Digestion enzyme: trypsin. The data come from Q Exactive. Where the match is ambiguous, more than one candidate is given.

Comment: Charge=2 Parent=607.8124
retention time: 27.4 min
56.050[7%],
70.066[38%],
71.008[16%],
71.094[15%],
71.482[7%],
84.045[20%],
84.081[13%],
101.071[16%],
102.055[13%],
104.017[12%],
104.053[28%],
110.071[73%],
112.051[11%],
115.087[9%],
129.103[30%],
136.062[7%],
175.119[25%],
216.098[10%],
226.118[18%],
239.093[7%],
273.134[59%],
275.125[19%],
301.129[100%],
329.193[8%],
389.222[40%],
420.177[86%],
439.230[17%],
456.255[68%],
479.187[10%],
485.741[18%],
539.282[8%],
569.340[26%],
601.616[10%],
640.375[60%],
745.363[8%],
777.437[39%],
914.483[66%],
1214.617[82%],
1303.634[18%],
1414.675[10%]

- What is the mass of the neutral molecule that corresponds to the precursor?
  That works out to 1213.610 Da: (m/z − 1.00728) × 2.

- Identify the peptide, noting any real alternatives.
    HYHHALPPSR (secure)

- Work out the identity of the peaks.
  Imm-P at 70.066, Imm-H at 110.071, y1 at 175.119, a2 at 273.134, internal-HH at 275.125, b2 at 301.129, y7++ at 389.222, b3-H2O at 420.177, y4-NH3 at 439.230, y4 at 456.255, y9++ at 539.282, y5 at 569.340, y6 at 640.375, y7 at 777.437, y8 at 914.483, p at 1214.617

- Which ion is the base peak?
  m/z: 301.129 | Ion: b2 | Description: the first 2 residues (HY), charge 1+

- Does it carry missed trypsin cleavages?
  Missed cleavages: none.

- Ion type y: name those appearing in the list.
  y1, y4, y5, y6, y7, y8 and y9.

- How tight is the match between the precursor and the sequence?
  The error is -0.2 ppm, given a calculated m/z of 607.8125.